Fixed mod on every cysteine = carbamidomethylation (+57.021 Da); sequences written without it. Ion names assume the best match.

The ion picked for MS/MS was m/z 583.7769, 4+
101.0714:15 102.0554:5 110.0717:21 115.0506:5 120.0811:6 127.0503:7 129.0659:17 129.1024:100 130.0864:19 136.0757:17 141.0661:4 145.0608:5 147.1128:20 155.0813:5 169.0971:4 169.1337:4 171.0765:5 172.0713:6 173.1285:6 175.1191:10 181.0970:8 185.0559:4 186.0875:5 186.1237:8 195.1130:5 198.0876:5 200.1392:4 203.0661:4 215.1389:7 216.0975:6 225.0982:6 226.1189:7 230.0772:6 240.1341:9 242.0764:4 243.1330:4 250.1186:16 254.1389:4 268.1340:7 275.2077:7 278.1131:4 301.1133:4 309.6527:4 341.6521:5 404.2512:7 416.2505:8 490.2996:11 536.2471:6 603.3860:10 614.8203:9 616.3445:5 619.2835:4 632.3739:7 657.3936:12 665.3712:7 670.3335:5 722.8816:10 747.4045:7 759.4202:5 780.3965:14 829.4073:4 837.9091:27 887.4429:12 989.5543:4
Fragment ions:
y1 +K 147.11
y4 +GSL 404.25
y7 +GPV 657.39
y12 2+ 665.37
y13 2+ +D 722.88
y14 2+ +D 780.40
y15 2+ +D 837.91
y16 2+ +V 887.44
b2 +AG 129.07
b3 +G 186.09
b4 +D 301.11
y1-H2O 129.10
y1-NH3 130.09
a2 101.07
GGD internal 230.08
immonium E 102.06
Best hit: AGGDSGNVDDDCERVKGPVGSLK
Assignment confidence: high, 99%
PTMs: only the fixed ones
Elemental formula: C93H154N30O38S
Precursor error: +1.0 ppm
Protein: Ubiquitin carboxyl-terminal hydrolase 47 (USP47, Q96K76)
Observed mass: 2331.078 Da
Residues the ladder does not order: A1-G2, S5-N7, C12-K16, G17-V19, G20-L22

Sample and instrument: Derived from Homo sapiens. Recorded for this sample: material: primary fibroblasts; treatment: untreated control; extract: cytoplasmic fraction; method: LC-MS/MS data-dependent, Q Exactive, label-free. Digest: trypsin. The data were collected using HCD fragmentation.